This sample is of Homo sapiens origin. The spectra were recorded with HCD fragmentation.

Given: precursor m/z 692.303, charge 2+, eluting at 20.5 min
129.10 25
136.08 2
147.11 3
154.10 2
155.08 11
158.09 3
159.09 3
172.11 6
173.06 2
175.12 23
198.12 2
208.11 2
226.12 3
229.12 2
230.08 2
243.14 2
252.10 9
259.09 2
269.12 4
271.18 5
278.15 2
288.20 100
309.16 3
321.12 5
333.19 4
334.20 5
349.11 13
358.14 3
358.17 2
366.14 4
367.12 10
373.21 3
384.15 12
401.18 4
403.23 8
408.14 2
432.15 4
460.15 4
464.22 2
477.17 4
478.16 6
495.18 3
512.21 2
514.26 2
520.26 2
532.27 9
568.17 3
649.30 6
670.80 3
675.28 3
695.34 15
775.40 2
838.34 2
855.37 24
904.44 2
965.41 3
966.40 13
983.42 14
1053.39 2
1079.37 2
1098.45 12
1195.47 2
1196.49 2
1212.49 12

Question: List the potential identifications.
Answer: (carb)-KNDQC(cam)YEDIR 99%

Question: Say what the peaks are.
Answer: 136.08 -> Imm-Y, 158.09 -> y1-NH3, 172.11 -> b1, 175.12 -> y1, 229.12 -> DI internal, 230.08 -> ND internal, 269.12 -> b2-NH3, 271.18 -> y2-NH3, 288.20 -> y2, 358.14 -> NDQ internal, 384.15 -> b3-NH3, 401.18 -> b3, 403.23 -> y3, 408.14 -> YED internal, 512.21 -> b4-NH3, 514.26 -> y4-H2O, 532.27 -> y4, 568.17 -> C(cam)YED internal, 695.34 -> y5, 838.34 -> y6-NH3, 855.37 -> y6, 965.41 -> y7-H2O, 966.40 -> y7-NH3, 983.42 -> y7, 1079.37 -> b8-NH3, 1098.45 -> y8, 1195.47 -> y9-NH3, 1212.49 -> y9

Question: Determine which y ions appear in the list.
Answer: y1, y2, y3, y4, y5, y6, y7, y8 and y9.

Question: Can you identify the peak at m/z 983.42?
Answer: The peak at m/z 983.42 belongs to y7, i.e. the last 7 residues (QCYEDIR), charge 1+.

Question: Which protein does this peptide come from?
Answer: Coronin-1B (CORO1B, Q9BR76), residues 21 to 30.

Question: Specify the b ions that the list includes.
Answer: b1 and b3.